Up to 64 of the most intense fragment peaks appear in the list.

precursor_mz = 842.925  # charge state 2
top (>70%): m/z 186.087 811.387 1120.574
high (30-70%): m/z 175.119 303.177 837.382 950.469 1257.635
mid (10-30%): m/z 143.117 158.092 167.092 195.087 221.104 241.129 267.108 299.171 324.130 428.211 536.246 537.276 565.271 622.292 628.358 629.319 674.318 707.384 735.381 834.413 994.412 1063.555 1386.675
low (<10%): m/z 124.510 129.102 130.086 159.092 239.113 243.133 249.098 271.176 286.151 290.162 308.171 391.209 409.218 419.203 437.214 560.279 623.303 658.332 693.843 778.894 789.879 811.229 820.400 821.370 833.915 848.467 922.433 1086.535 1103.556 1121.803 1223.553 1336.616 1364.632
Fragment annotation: 1120.574 y9, 186.087 b2, 837.382 y6, 950.469 y7, 303.177 y2, 1257.635 y10, 175.119 y1, 299.171 b3, 629.319 y10++, 622.292 b6, 1063.555 y8, 158.092 a2, 674.318 y5, 565.271 b5, 735.381 b7, 428.211 b4, 1386.675 y11, 267.108 EH internal, 537.276 a5, 834.413 parent-NH3++, 167.092 HG-CO internal, 324.130 EHG internal, 195.087 HG internal, 707.384 a7, 308.171 HGL internal, 560.279 y4, 271.176 a3, 437.214 GIEH internal, 848.467 b8, 239.113 EH-CO internal, 286.151 y2-NH3, 1103.556 y9-NH3, 249.098 EH-H2O internal, 833.915 parent-H2O++, 778.894 y13++, 243.133 IE internal, 693.843 y11++
Best match: [Carbamidomethyl]-AGIEHGLLYNQEQR, probability 90%
Modified residues: carbamidomethylation on the N-terminus | From protein: Histidine--tRNA ligase (hisS, P60908) | Residues: 91-104 | Protein's organism: Escherichia coli | Stretches of unproven order: Q11-E12

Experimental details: Species of origin: Escherichia coli. Protease: trypsin. For these measurements the instrument was Q Exactive and fragmentation was done by HCD.